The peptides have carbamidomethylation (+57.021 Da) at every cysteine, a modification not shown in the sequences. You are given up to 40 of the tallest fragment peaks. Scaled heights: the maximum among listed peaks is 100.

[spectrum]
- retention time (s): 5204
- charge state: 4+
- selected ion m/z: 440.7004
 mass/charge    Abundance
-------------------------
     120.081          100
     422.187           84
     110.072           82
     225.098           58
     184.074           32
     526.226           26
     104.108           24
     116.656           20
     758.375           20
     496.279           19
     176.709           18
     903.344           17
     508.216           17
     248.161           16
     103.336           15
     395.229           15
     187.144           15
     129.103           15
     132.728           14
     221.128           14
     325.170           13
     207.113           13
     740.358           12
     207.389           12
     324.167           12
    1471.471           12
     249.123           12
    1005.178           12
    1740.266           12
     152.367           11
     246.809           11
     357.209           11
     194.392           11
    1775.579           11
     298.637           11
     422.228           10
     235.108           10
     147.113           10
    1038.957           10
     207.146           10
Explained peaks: 147.113 [y1 +K], 248.161 [y2 +T], 395.229 [y3 +F], 496.279 [y4 +T], 758.375 [y6 +DF], 225.098 [b2 +HS], 324.167 [b3 +V], 526.226 [b5 +DS], 903.344 [b8 +FDD], 129.103 [y1-H2O], 740.358 [y6-H2O], 508.216 [b5-H2O], 207.113 [internal SF-CO], 221.128 [internal FT-CO], 235.108 [internal SF], 249.123 [internal FT], 110.072 [immonium H], 120.081 [immonium F]
Putative peptide: HSVDSFDDVDFTFTK
How sure: 0.99
Other contenders: n/a
Chemical formula: C79H110N18O28; Error: -0.7 ppm; Matched intensity: 55%; Backbone bonds with an ion: 9 of 14; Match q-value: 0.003

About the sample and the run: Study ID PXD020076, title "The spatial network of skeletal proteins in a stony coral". Sample organism: Stylophora pistillata. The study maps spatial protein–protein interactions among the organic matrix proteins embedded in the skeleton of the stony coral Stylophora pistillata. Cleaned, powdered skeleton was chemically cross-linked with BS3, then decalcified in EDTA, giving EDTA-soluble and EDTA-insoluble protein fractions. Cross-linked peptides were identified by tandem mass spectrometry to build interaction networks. Sample conditions: material: skeleton (cleaned skeletal powder); treatment: BS3 cross-linking; extract: EDTA-soluble skeletal organic matrix. Protein cleavage by trypsin. Acquisition was done on Q Exactive HF.